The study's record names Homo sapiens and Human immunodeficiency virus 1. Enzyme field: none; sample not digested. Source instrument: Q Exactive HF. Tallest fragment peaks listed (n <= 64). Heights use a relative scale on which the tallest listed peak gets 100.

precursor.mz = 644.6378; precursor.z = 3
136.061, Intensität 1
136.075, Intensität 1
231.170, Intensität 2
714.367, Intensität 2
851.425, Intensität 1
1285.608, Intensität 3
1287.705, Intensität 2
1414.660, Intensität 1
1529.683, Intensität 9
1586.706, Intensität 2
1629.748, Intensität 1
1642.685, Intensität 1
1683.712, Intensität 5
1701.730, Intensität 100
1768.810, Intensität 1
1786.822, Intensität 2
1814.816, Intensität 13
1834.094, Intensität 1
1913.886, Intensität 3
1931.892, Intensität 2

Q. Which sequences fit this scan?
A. RPGGFQAHYRDEDGDLV
Probability: 99%
Next best: none close

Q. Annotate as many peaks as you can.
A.
mz,ion
1701.730,b15
1814.816,b16
1529.683,b13
1683.712,b15-H2O
1285.608,b11
1931.892,precursor
1786.822,a16
231.170,y2
1586.706,b14
714.367,b7
136.075,Imm-Y
1414.660,b12
851.425,b8

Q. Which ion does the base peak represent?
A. Peak m/z 1701.730 -> b15: the first 15 residues (RPGGFQAHYRDEDGD), charge 1+.

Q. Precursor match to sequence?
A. m/z (calc) = 644.6380; error = -0.3 ppm.

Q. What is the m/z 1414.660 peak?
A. The annotation at m/z 1414.660 is b12, which stands for the first 12 residues (RPGGFQAHYRDE), charge 1+.